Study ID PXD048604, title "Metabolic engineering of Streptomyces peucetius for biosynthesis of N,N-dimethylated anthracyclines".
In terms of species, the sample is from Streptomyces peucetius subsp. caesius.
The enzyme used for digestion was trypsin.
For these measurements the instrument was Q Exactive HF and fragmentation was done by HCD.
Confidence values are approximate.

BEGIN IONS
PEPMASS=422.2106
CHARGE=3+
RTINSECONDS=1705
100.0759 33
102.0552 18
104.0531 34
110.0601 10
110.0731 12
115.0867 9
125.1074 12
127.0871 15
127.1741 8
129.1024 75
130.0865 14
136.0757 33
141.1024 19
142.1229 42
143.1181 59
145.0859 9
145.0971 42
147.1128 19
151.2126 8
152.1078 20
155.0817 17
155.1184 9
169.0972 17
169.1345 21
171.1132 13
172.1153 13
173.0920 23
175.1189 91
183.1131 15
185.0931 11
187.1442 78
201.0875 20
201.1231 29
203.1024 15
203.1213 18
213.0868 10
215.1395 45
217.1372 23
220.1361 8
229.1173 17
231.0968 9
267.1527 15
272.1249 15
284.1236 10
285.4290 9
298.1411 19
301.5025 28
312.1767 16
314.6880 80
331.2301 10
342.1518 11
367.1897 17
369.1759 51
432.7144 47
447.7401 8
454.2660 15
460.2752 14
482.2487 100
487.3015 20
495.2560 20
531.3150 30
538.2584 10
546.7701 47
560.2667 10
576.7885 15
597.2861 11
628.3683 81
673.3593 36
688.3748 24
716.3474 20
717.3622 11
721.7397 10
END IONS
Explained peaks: 175.12 y1 | 267.15 y4++ | 367.19 y6++ | 432.71 y7++ | 482.25 y8++ | 546.77 y9++ | 597.29 y10++ | 173.09 b2 | 716.35 y6-NH3 | 538.26 y9-NH3++ | 155.08 b2-H2O | 284.12 b3-H2O | 145.10 a2 | 272.12 internal-AEA | 102.06 imm. E | 104.05 imm. M
Ranking: {"ATEVMAEAMRR": "99%"}
Theoretical neutral mass: 1263.6064 Da
Mass error: +2.8 ppm
Share of listed intensity explained: 29%
Bond coverage: 7 of 10